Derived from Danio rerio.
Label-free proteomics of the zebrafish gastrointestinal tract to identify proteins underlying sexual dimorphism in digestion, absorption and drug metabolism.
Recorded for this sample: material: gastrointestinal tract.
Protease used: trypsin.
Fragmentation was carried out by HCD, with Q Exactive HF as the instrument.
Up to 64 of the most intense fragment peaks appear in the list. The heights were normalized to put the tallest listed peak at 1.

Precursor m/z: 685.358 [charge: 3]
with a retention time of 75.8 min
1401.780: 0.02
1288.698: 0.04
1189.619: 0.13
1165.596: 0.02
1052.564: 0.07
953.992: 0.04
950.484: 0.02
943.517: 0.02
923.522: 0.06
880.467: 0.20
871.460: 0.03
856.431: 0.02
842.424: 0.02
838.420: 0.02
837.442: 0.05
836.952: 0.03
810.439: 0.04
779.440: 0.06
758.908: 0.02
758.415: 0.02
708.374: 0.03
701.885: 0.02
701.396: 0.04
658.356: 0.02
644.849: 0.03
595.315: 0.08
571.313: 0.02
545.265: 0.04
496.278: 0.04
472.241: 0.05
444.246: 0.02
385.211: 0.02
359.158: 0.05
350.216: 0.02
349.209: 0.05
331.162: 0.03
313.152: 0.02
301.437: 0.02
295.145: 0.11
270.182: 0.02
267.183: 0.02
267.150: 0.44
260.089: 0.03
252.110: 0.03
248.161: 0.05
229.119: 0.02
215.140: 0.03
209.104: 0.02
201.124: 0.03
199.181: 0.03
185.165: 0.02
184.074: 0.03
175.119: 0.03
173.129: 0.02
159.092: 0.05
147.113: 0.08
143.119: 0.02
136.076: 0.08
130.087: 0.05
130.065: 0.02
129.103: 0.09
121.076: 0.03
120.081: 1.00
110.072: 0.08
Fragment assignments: 147.11 -> y_1, 248.16 -> y_2, 349.21 -> y_3, 496.28 -> y_4, 810.44 -> y_7, 923.52 -> y_8, 1052.56 -> y_9, 1189.62 -> y_10, 595.32 -> y_10 2+, 1288.70 -> y_11, 644.85 -> y_11 2+, 1401.78 -> y_12, 701.40 -> y_12 2+, 779.44 -> y_14 2+, 836.95 -> y_15 2+, 880.47 -> y_16 2+, 953.99 -> y_17 2+, 295.15 -> b_2, 129.10 -> y_1-H2O, 130.09 -> y_1-NH3, 871.46 -> y_16-H2O 2+, 267.15 -> a_2, 215.14 -> internal LT, 260.09 -> internal SDG, 270.18 -> internal GVL, 359.16 -> internal SDGV, 385.21 -> internal DGVL, 110.07 -> imm H, 120.08 -> imm F
First choice: FFSDGVLVHELTNVFTTK
Probability: 99%
Could also be: none close
Monoisotopic mass: 2053.0520 Da | Intensity explained: 76% | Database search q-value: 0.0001 | Organism: Danio rerio